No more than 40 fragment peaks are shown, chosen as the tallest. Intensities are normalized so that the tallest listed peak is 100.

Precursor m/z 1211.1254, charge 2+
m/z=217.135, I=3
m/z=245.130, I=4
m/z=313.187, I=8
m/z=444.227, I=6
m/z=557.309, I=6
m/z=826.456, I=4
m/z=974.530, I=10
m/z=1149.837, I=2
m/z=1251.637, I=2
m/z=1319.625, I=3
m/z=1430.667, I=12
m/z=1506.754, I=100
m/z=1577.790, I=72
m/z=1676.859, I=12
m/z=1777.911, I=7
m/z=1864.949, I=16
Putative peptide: MIAQLSTVAPSANYPEFLEALR (prob. 0.90)
Molecular formula: C109H173N27O33S; Matched intensity: 94%; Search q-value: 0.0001; Protein match: D-2-hydroxyglutarate dehydrogenase (ydiJ, Q88EH0); Organism: Pseudomonas putida
Ions assigned:
- 974.530: y8
- 1251.637: y10
- 1506.754: y13
- 1577.790: y14
- 1676.859: y15
- 1777.911: y16
- 1864.949: y17
- 245.130: b2
- 444.227: b4
- 557.309: b5
- 826.456: b8-H2O
- 217.135: a2
- 313.187: internal IAQ

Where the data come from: This one is from Pseudomonas putida KT2440. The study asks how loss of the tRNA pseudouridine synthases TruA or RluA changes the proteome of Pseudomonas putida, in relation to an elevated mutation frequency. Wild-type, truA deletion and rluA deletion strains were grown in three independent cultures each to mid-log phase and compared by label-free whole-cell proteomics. Experimental condition: strain: PaW85 (KT2440 isogenic); material: whole cells; genotype: truA deletion; medium: M9 glucose + casamino acids; time: mid-log phase. Protease for the digest: trypsin. The peptides were measured on LTQ Orbitrap XL.